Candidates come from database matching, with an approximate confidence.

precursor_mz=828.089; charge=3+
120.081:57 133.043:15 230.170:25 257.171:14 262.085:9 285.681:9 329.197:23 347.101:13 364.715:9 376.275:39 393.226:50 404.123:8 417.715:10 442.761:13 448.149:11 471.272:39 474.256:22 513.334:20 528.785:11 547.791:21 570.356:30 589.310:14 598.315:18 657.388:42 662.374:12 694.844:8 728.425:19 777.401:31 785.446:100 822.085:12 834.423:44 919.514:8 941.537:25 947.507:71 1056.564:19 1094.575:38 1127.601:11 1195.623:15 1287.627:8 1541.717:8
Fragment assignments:
mz,ion
376.275,y1 +K[+229.1629]
513.334,y2 +H
257.171,y2++
570.356,y3 +G
285.681,y3++
657.388,y4 +S
329.197,y4++
728.425,y5 +A
364.715,y5++
785.446,y6 +G
393.226,y6++
442.761,y7++ +V
941.537,y8 +G
471.272,y8++
1056.564,y9 +D
528.785,y9++
1127.601,y10 +A
1287.627,y11 +C[+57.0215]
694.844,y12++ +T
662.374,b4
777.401,b5 +N[+0.9840]
834.423,b6 +G
947.507,b7 +L
1094.575,b8 +F
1195.623,b9 +T
1541.717,b12 +C[+57.0215]AD
919.514,a7
822.085,p-H2O+++
262.085,int. TC[+57.0215]
347.101,int. C[+57.0215]AD
404.123,int. C[+57.0215]ADG
448.149,int. TC[+57.0215]AD
120.081,imm F
133.043,imm C(cam)
230.170,cleaved tag
Possible sequences:
  [+229.1629]-MTTVN[+0.9840]GLFTC[+57.0215]ADGVGASGHK[+229.1629] - secure, 98%
Modified residues: a TMT 6/10/11-plex tag on the N-terminus, deamidation on N5, carbamidomethylation on C10 and a TMT 6/10/11-plex tag on K20; Monoisotopic mass: 2481.2398 Da; Matched intensity: 91%; Bond coverage: 16 of 19; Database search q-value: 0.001; Protein match: Adenylyl-sulfate reductase subunit alpha (DQK91_00230, A0A6P1ZPA3); Taxon: Oceanidesulfovibrio marinus; Measured neutral mass: 2481.245 Da; Stretches of unproven order: M1-V4

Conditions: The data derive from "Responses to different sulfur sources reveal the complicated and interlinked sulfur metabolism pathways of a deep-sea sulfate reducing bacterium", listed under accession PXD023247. Biological source: Oceanidesulfovibrio marinus. Experimental condition: run type: fraction series; strain: CS1; material: cells. Enzyme used for proteolysis: trypsin. How were the spectra acquired? On Q Exactive Plus, using HCD.